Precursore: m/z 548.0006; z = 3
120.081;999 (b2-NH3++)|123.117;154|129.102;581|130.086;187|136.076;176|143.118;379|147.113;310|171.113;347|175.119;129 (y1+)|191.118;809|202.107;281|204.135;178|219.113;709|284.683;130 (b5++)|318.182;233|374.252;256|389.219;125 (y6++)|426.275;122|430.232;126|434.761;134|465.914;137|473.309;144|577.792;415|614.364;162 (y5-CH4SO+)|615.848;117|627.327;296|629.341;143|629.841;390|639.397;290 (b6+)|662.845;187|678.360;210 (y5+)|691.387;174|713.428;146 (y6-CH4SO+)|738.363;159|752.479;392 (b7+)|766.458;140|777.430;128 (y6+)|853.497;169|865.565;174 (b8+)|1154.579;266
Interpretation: VRQIAALLVLDKM[+15.9949]R (90%)
PTMs: oxidation on M13
Elemental formula: C72H132N22O19S
Precursor mass error: +2.4 ppm
Backbone bonds with an ion: 6 of 13
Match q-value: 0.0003
Source protein: CbbX protein (cbbX, D8LPQ0)
Measured neutral mass: 1640.980 Da
Probable second peptide in the scan: AFVAVGDESGHVGLGVK/3 at m/z 547.96, with y1+ 147.113, b2+ 219.113, b3+ 318.182, y5+ 473.309, y8+ 766.458, y9+ 853.497, y12+ 1154.579

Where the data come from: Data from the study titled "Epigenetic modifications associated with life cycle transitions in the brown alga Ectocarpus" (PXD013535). Species: Ectocarpus siliculosus. Sample conditions: strain: Ec32; material: histones from isolated nuclei; extract: acid-extracted histones, SDS-PAGE gel band, protease digest. Digestion enzyme: trypsin. The fragmentation method was HCD, and the measurements were made on Q Exactive HF-X.